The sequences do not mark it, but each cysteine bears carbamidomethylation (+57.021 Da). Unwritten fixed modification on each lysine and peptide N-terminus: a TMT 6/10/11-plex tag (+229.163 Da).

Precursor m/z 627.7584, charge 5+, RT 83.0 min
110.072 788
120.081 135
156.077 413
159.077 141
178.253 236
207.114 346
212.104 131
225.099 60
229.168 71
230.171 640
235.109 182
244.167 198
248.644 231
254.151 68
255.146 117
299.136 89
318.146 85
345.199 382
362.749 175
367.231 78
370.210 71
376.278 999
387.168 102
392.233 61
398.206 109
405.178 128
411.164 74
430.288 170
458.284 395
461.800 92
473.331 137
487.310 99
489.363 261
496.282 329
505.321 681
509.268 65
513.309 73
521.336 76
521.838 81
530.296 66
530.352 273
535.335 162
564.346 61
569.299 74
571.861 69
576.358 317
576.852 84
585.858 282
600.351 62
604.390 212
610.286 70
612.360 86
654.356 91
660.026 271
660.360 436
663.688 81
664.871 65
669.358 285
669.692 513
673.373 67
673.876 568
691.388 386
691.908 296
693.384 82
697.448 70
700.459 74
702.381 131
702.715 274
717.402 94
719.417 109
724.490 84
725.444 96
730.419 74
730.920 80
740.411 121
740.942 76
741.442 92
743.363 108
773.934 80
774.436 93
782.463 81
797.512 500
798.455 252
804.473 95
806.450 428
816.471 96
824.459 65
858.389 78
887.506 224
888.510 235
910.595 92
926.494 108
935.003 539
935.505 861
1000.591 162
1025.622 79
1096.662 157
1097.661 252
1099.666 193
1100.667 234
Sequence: HKPTFTPNVDTGDHVIIIN[Deamidated]AEK
Reliability: almost certain
Formula: C133[13C]12H231N32[15N]3O41
Theoretical neutral mass: 3133.7380 Da
Matched intensity: 42%
Bonds covered: 15 of 21
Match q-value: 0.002
Protein's organism: Desulfitobacterium hafniense
Measured neutral mass: 3133.756 Da
Matched peaks: 376.278 -> y1 | 935.505 -> b13^2+ M+1 | 110.072 -> immonium H | 505.321 -> y2 | 230.171 -> intact tag | 935.003 -> b13^2+ | 669.692 -> b14^3+ M+1 | 691.388 -> y4 | 576.358 -> y3 | 669.358 -> b14^3+ | 585.858 -> b6^2+ | 702.715 -> b15^3+ M+1 | 798.455 -> b10^2+ | 362.749 -> b2^2+ | 535.335 -> b5^2+ | 120.081 -> immonium F | 702.381 -> b15^3+ | 926.494 -> b13-NH3^2+ | 487.310 -> y2-H2O | 804.473 -> y5 | 741.442 -> b9^2+ M+1 | 461.800 -> b4^2+ | 576.852 -> b6-H2O^2+ | 724.490 -> b2 | 367.231 -> b1 | 740.942 -> b9^2+ | 411.164 -> internal TGDH | 673.373 -> y4-H2O

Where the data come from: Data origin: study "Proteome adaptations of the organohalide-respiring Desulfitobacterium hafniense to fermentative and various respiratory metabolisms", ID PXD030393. In terms of species, the sample is from Desulfitobacterium hafniense DCB-2. Experimental condition: strain: DCB-2; material: cells; extract: OFF-Gel peptide fraction; fraction: 05. Cleaved with trypsin. Fragmentation by HCD; spectra measured on Orbitrap Fusion Lumos.